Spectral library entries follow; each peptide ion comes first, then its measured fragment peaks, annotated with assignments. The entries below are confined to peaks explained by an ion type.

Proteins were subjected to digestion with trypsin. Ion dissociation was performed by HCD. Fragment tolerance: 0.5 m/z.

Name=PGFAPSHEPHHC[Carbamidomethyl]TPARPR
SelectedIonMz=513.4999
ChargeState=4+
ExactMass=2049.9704
# Product m/z,Abundance,Annotation
614.79,100,y10 2+
155.04,48,b2
497.73,36,y8 2+
840.38,36,y14 2+
791.45,35,y13 2+
302.14,26,b3
857.44,22,y7
679.23,22,y11 2+
566.16,20,y9 2+
560.58,19,y14 3+
272.12,14,y2
579.27,13,y5-NH3
748.28,13,y12 2+
697.38,12,y6
157.09,11,y1-H2O
1211.56,9,y10-NH3
410.17,9,y10 3+ or y3-H2O
977.44,9,y17 2+ or y8-NH3
373.13,9,b4
378.08,8,y9 3+
994.46,8,y8
596.30,8,y5
429.19,7,y7 2+
274.17,6,a3
175.13,6,y1
345.18,6,a4
858.41,6,y7 isotope
347.63,5,b7 2+
875.40,5,y15 2+
1228.62,5,y10
539.23,4,b6-H2O
Estimated probability: 0.99

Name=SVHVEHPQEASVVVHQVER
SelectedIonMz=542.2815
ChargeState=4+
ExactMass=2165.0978
# Product m/z,Abundance,Annotation
531.24,100,y4
668.32,81,y5
159.13,73,a2
767.43,59,y6
866.46,53,y7
557.80,43,b10 2+
175.08,37,y1
532.16,23,y4 isotope
1123.64,21,y10
304.15,21,y2
1052.59,21,y9
306.13,19,b3-H2O
522.18,19,b9 2+
324.19,19,b3
689.28,18,b6
601.24,18,b11 2+
403.19,17,y3
867.45,16,y7 isotope
562.43,15,y10 2+
1114.55,15,b10
423.21,13,b4
965.51,13,y8
690.21,10,b6 isotope
Estimated probability: 0.99

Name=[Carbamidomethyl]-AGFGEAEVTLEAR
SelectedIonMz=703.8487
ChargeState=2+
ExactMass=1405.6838
# Product m/z,Abundance,Annotation
1074.52,100,y10
186.11,87,b2
888.44,75,y8
817.39,47,y7
1221.59,39,y11
120.06,36,immonium F
688.34,34,y6
589.30,34,y5
1278.61,33,y12
175.06,30,y1
246.16,30,y2
158.05,27,a2 or y1-NH3
1017.53,23,y9
889.46,19,y8 isotope
129.06,19,b1
345.15,13,y6 2+
1222.59,13,y11 isotope
488.17,12,y4
1056.55,11,y10-H2O
333.16,9,b3
1279.61,9,y12 isotope
1018.47,9,y9 isotope
590.34,8,y5 isotope
357.12,6,y3-H2O
375.08,5,y3
799.35,5,y7-H2O
229.10,5,y2-NH3
999.51,4,y9-H2O
489.11,4,y4 isotope
870.41,4,y8-H2O
Estimated probability: 0.85

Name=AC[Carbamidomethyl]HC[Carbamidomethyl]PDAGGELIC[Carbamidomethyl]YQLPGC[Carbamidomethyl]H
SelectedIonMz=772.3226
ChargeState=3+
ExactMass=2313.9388
# Product m/z,Abundance,Annotation
1055.39,100,b10
316.05,47,y2
1168.37,43,b11
812.22,32,b7
529.12,31,b4
1033.48,29,y18-H2O 2+
528.19,27,b10 2+
711.25,22,y6
1056.38,22,b10 isotope
1281.58,19,b12
156.03,19,y1
926.33,18,b9
1169.44,18,b11 isotope
584.71,18,b11 2+
298.06,17,y2-H2O
741.27,16,b6
869.23,15,b8
530.20,12,b4 isotope
927.34,9,b9 isotope
712.19,9,y6 isotope
813.40,8,b7 isotope
742.17,8,b6 isotope
Estimated probability: 0.98